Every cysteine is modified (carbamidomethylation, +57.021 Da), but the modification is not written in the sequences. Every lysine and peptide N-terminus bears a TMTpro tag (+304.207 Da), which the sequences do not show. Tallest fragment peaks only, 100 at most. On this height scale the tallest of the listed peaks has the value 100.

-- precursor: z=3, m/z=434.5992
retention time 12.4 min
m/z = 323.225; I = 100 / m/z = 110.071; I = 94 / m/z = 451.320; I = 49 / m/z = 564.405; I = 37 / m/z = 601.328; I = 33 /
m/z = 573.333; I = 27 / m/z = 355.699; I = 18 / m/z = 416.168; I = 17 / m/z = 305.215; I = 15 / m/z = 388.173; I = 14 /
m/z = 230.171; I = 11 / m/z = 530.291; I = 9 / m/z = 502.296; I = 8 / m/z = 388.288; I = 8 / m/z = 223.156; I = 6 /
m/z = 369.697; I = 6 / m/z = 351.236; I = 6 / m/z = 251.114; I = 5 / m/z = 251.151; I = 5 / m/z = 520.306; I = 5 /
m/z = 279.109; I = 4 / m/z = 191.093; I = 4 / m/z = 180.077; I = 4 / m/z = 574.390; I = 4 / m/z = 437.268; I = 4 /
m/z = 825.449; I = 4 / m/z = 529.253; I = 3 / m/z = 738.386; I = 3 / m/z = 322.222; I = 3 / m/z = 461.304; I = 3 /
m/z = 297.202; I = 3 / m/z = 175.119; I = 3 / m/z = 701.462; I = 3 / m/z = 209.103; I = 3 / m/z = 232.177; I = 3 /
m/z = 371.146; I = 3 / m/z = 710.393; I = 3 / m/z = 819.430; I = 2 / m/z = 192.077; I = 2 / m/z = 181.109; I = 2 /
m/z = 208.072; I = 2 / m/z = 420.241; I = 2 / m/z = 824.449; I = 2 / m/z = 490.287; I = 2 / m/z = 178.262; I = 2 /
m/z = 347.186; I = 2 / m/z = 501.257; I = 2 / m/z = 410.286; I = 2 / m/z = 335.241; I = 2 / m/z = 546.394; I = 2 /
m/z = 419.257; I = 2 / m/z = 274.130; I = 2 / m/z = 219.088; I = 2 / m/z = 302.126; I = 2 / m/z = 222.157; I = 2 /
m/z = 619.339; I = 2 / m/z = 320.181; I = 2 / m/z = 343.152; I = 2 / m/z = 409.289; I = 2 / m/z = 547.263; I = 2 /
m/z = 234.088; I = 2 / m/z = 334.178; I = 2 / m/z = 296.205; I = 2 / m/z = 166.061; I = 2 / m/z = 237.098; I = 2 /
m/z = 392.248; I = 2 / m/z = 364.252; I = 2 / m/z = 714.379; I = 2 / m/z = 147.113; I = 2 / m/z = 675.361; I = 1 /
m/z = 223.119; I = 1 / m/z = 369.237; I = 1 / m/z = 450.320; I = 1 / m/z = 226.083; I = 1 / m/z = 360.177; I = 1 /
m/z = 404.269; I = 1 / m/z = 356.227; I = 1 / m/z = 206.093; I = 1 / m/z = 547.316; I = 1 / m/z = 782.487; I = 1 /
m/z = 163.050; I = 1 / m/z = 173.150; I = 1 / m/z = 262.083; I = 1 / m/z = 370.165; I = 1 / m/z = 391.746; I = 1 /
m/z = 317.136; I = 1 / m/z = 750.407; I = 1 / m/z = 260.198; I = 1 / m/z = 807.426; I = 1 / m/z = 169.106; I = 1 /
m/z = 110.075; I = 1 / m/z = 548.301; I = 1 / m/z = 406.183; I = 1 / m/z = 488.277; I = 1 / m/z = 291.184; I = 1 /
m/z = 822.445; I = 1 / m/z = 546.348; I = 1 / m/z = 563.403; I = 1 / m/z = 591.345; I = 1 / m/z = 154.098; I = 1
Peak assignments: 305.215 is cleaved tag, 356.227 is y3++, 364.252 is a1, 391.746 is y4++, 392.248 is b1, 451.320 is y1, 502.296 is b3-H2O, 520.306 is b3, 546.394 is y2-H2O, 564.405 is y2, 573.333 is b4-H2O, 591.345 is b4, 738.386 is b5, 782.487 is y4
Top candidate: SAGAM(+15.99)LK
Confidence: 60%
Could also be: anything else (40%)
Measured neutral mass: 1300.776 Da

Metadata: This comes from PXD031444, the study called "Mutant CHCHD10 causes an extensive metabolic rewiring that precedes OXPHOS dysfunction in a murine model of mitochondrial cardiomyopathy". The sample was sourced from Mus musculus. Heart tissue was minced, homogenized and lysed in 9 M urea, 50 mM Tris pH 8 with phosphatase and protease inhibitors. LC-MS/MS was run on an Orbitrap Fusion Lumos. Recorded for this sample: material: heart. Peptides were produced with trypsin as the protease. The instrument in this experiment was Orbitrap Fusion Lumos; ions were fragmented by HCD.